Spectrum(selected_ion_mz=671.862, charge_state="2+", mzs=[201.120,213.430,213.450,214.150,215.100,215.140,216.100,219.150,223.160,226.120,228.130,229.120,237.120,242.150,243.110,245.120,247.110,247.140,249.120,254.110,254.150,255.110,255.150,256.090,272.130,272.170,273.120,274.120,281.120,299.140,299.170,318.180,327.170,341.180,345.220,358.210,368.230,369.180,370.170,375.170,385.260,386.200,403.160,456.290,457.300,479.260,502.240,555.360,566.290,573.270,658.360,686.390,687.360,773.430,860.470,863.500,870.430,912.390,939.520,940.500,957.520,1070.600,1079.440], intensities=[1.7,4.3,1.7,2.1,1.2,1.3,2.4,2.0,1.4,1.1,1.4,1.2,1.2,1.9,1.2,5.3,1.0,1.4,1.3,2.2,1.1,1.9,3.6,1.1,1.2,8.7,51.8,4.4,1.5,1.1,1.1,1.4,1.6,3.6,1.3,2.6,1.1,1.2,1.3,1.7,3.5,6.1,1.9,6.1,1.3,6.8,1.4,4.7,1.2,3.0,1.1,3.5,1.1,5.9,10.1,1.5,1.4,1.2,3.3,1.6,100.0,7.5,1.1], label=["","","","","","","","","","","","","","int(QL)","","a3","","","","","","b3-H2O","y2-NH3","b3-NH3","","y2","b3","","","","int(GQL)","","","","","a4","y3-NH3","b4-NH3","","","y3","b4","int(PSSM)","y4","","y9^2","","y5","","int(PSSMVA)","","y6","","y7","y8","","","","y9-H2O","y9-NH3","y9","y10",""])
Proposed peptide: SGQLPSSMVALPR (99%)
Matched intensity: 80%
Cleavages seen: 9 of 12

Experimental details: Biological source: Rattus norvegicus. The digestion used trypsin. Measured on Q Exactive HF-X.